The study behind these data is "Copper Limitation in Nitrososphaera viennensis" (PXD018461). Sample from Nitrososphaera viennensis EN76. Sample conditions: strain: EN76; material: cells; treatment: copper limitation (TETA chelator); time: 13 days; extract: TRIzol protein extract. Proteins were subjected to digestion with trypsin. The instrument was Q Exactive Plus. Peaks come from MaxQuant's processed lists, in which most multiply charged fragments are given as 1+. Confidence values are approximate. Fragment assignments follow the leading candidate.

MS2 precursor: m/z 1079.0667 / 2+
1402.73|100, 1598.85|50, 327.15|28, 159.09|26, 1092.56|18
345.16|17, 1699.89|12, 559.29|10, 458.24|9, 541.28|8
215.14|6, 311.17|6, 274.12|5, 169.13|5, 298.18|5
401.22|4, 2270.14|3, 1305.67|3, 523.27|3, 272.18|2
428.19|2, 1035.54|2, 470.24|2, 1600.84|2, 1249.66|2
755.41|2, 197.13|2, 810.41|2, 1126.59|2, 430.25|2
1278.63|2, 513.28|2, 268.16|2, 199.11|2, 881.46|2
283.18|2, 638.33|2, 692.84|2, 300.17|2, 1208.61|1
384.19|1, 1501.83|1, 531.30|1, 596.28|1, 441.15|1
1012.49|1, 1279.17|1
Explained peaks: 1402.73 y14, 1598.85 y16, 327.15 b3-H2O, 159.09 immonium W, 1092.56 y10, 345.16 b3, 1699.89 y17, 559.29 b5, 458.24 b4, 541.28 b5-H2O, 215.14 int(IT), 311.17 int(VPGG), 274.12 int(SW), 169.13 int(PV-CO), 298.18 int(TPV), 401.22 int(WIT), 1305.67 y13, 272.18 int(WI-CO), 1035.54 y9, 755.41 b7, 197.13 int(PV), 430.25 a4, 199.11 int(TP), 638.33 b6-H2O, 300.17 int(WI)
Ranking:
#1 ASWITPVPGGVGPMTIAMLMK | 90%
Monoisotopic mass: 2156.1196 Da
Explained intensity: 90%
Organism: Nitrososphaera viennensis